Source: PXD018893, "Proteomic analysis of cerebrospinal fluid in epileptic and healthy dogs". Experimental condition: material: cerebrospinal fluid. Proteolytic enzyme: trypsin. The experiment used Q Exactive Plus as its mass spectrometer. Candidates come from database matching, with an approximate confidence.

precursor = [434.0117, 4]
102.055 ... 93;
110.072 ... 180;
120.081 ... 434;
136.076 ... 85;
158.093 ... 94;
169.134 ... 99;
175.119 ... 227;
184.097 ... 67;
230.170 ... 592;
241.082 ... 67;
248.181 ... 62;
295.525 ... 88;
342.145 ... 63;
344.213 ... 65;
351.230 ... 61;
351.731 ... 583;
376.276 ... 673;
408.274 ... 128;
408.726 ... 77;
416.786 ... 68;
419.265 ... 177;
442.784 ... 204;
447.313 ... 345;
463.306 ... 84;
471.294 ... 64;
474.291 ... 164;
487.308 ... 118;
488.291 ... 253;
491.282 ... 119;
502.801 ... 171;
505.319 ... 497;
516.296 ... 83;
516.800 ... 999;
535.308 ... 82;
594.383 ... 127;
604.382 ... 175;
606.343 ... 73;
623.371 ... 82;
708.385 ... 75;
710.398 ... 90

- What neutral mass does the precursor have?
  1732.018 Da, i.e. (m/z − 1.00728) × 4.

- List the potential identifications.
  [+229.1629]-K[+229.1629]DLC[+57.0215]GPVEK[+229.1629]
Reliability: very high

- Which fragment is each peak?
  m/z 516.800: b5²⁺
m/z 376.276: y1
m/z 230.170: tag ion
m/z 351.731: b2²⁺
m/z 505.319: y2
m/z 488.291: b4²⁺
m/z 604.382: y3
m/z 408.274: b3²⁺
m/z 487.308: y2-H2O
m/z 102.055: imm(E)
m/z 516.296: y7²⁺
m/z 606.343: b7-NH3²⁺